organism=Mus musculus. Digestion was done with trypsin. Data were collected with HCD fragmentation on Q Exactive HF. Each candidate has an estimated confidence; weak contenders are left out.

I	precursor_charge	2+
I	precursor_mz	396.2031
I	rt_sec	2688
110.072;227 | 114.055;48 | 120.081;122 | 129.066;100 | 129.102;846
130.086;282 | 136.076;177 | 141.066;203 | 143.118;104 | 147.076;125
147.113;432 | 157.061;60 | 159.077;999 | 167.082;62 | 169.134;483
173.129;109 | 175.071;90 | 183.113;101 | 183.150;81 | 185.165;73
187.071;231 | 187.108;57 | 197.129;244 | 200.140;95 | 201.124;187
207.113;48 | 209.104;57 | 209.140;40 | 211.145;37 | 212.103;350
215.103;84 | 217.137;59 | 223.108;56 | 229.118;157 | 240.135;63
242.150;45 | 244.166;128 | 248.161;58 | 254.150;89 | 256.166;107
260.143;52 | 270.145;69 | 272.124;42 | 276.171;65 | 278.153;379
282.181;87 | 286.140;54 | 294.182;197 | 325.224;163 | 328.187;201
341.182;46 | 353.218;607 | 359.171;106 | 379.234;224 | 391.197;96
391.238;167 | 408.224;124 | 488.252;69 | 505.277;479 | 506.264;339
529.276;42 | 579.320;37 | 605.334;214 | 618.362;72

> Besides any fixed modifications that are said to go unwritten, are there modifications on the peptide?
Modifications to report: none.

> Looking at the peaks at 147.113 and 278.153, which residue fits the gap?
Difference 131.040, in line with methionine (M) (residue mass 131.040).

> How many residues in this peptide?
A total of 7 residues.

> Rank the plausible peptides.
DAVDLMK (0.99)

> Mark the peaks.
y_1-H2O+ = 129.102, y_1-NH3+ = 130.086, y_1+ = 147.113, a_2+ = 159.077, b_2+ = 187.071, y_2-H2O+ = 260.143, y_2+ = 278.153, b_3+ = 286.140, int(VDL) = 328.187, y_3+ = 391.238, y_4-H2O+ = 488.252, y_4+ = 506.264, y_5+ = 605.334

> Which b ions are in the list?
b2 and b3.